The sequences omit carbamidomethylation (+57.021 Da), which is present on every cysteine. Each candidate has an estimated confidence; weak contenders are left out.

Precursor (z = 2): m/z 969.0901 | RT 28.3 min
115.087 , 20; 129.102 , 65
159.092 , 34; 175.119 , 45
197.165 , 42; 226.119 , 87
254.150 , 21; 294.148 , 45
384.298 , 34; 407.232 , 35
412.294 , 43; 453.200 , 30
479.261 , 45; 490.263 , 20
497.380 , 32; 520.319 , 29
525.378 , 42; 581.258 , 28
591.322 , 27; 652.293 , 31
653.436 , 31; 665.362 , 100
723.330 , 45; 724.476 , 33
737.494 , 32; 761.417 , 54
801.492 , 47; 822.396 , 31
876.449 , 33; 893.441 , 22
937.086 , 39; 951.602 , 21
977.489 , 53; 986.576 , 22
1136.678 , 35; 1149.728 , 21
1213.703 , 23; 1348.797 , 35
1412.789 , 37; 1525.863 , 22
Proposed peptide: KVAILGAAGGIGQPLALLM[Oxidation]K (prob. 90%)
Chemical formula: C88H157N23O23S
Theoretical neutral mass: 1936.1543 Da
Bond coverage: 9 of 19
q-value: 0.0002
Order taken from the database: K1-I4, G6-A7, G9-I11, G12-Q13, P14-A16, M19-K20
Fragment ions: 294.148 y2; 407.232 y3; 520.319 y4; 801.492 y7; 986.576 y9; 1213.703 y12; 1412.789 y15; 1525.863 y16; 412.294 b4; 525.378 b5; 653.436 b7; 724.476 b8; 951.602 b11; 1136.678 b13; 129.102 y1-H2O; 737.494 y7-CH4SO; 1348.797 y15-CH4SO; 384.298 a4; 497.380 a5; 937.086 parent-CH4SO^2+

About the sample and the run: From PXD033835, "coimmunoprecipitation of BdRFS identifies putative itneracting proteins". The sample material stems from Brachypodium distachyon. Proteins were digested with trypsin. The instrument in this experiment was Q Exactive HF; ions were fragmented by HCD.